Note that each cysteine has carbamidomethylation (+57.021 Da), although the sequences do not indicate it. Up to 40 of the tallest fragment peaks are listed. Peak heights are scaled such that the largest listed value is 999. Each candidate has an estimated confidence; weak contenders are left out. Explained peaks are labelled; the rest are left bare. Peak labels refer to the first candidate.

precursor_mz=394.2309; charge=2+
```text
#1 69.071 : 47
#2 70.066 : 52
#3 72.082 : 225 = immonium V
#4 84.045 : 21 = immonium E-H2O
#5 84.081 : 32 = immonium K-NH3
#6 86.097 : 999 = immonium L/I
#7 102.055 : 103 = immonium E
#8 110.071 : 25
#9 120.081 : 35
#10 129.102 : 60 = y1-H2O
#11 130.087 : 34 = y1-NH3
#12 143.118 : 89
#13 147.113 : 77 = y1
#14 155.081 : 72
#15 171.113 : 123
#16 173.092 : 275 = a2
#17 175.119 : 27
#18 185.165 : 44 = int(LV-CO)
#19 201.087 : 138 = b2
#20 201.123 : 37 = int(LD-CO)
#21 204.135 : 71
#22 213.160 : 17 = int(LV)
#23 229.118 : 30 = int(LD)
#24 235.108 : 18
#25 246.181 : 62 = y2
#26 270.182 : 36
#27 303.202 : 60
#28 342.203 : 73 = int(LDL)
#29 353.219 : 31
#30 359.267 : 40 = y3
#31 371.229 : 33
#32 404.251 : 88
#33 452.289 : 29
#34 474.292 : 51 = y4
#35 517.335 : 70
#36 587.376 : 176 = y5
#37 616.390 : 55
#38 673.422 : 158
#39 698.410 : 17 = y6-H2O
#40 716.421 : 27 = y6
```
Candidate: AELDLVK - very high
Mods: none
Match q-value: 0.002
Order not shown by the fragments: none
Probably co-isolated: IGVITVGK [z=2] - b2 at 171.113 | y2 at 204.135 | b3 at 270.182 | y3 at 303.202 | y4 at 404.251 | y5 at 517.335 | y7 at 673.422

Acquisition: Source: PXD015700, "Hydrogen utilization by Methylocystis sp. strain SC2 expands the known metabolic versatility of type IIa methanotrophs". This one is from Methylocystis hydrogenophila. Experimental condition: strain: SC2; material: cells. Digest: trypsin. Mass spectrometer: Q Exactive.